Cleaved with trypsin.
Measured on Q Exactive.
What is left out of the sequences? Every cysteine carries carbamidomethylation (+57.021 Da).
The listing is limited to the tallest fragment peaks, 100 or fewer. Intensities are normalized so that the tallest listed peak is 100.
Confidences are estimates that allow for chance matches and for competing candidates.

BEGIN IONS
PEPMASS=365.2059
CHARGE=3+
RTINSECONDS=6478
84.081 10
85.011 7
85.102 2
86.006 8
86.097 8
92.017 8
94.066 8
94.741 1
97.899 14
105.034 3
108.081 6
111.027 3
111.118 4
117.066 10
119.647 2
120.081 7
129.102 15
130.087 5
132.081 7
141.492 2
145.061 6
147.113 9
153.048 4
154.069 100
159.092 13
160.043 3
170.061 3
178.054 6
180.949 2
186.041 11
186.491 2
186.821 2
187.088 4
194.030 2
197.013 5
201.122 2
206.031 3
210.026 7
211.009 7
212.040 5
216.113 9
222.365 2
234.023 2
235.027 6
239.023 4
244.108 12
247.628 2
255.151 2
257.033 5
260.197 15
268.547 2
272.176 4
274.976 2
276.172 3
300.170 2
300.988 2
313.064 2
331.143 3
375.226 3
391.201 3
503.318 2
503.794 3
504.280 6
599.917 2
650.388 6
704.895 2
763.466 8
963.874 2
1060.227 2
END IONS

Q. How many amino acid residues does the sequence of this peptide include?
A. Its length is 9 residues.

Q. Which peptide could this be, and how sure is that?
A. SGWLFKDLK
Confidence in the match: 0.99
Could also be: none close

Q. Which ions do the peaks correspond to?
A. 129.102 y1-H2O, 260.197 y2, 159.092 immonium W, 84.081 immonium K-NH3, 117.066 a2, 147.113 y1, 86.097 immonium L/I, 763.466 y6, 120.081 immonium F, 650.388 y5, 504.280 LFKD internal, 145.061 b2, 130.087 y1-NH3, 375.226 y3, 503.794 y8^2+, 391.201 FKD internal, 331.143 b3, 503.318 y4

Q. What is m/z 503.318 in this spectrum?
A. The ion y4 accounts for m/z 503.318: the last 4 residues (KDLK), charge 1+.